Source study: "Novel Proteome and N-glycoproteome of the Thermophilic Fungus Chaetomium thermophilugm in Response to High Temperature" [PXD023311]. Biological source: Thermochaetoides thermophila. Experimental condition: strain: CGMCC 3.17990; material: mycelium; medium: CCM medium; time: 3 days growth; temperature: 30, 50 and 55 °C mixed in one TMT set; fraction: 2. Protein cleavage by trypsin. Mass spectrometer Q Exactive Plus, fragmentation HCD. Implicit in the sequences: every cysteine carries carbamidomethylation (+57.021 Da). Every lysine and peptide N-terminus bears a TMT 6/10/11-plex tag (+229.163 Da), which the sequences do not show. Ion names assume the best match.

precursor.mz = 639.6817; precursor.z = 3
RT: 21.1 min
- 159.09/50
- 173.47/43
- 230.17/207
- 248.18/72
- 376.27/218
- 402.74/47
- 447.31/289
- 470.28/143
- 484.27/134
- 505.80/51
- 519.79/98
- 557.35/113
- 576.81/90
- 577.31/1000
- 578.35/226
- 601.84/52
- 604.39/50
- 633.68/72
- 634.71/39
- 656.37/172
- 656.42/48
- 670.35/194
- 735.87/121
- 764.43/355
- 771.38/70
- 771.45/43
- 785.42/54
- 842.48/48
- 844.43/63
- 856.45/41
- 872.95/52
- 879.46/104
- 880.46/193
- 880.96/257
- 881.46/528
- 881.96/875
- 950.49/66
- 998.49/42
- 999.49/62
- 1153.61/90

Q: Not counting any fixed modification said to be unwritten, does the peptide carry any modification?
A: None.

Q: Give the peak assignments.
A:
159.09 → W immonium
230.17 → intact tag
376.27 → y(1)
402.74 → b(3)++
447.31 → y(2)
484.27 → b(4)++
519.79 → b(5)++
577.31 → b(6)++
578.35 → y(3)
633.68 → parent-H2O+++
670.35 → b(7)++
735.87 → b(8)++
764.43 → y(4)
771.38 → b(9)++
879.46 → y(5)
950.49 → y(6)
1153.61 → b(6)

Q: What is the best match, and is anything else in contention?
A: KCGYADWMAK
Match confidence: secure, 99%

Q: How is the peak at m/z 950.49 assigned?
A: The ion observed at m/z 950.49 is y(6). It represents the last 6 residues (ADWMAK), charge 1+.

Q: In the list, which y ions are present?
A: y1, y2, y3, y4, y5 and y6.